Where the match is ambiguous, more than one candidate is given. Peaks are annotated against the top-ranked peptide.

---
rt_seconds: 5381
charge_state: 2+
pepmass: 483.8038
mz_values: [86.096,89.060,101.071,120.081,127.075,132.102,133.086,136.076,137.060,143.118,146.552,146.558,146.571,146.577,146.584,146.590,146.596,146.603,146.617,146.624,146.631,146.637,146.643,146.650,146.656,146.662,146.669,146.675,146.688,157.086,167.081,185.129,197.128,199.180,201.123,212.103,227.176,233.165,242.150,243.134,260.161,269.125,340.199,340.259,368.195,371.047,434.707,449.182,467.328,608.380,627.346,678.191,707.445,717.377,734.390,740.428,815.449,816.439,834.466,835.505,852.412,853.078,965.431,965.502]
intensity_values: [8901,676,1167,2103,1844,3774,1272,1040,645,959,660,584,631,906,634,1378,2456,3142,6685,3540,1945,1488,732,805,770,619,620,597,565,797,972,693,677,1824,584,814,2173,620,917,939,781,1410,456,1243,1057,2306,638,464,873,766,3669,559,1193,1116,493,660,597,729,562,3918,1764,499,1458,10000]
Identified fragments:
86.096	Imm-L/I
101.071	Imm-Q
132.102	y1+
199.180	a2+
227.176	b2+
242.150	y2-H2O+
243.134	y2-NH3+
260.161	y2+
269.125	int. PNG
340.259	b3+
368.195	int. PNGV
608.380	b6+
627.346	y6+
707.445	b7+
740.428	y7+
835.505	b8+
Peptide candidates:
- ILIPNGVQI (0.98)
Modified residues: none
Matched intensity: 35%
Protein: Spartin (SPART, Q8N0X7)
Protein positions: 222-230
Taxon: Homo sapiens
Measured neutral mass: 965.593 Da
Order taken from the database: P4-G6

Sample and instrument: Sample from Homo sapiens. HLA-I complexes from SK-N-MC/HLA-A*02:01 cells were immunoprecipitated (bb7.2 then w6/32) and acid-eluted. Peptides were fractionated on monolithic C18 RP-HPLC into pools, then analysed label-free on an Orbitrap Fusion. Recorded for this sample: run type: fraction series; strain: SK-N-MC expressing HLA-A*02:01; material: cells; health: Ewing sarcoma; treatment: untreated; extract: HLA class I peptides (bb7.2 immunoprecipitation); fraction: 7. No digest: the peptides were measured without adding a protease. Acquisition instrument: Orbitrap Fusion.